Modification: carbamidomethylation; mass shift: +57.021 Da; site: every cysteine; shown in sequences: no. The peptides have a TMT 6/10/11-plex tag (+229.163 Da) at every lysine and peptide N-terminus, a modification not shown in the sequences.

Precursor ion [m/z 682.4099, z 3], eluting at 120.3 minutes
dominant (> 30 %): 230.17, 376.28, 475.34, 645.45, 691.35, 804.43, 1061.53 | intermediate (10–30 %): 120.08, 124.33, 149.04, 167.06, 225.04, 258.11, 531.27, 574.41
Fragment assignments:
mz,ion
376.28,y1
475.34,y2
574.41,y3
645.45,y4
691.35,b5
804.43,b6
1061.53,b8
258.11,internal QE
230.17,cleaved tag
Sequence: ETSGSLQEILLAVVK - very strong, 99%
Mods: only the fixed ones
Elemental formula: C86[13C]8H163N19[15N]2O28
Cleavages seen: 7 of 14
Taxon: Danio rerio
Order not shown by the fragments: E1-S5, Q7-E8

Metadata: Sample species: Danio rerio. Experimental condition: material: testis; time: 21 days exposure. Proteins were cut into peptides with trypsin. Spectra from Q Exactive.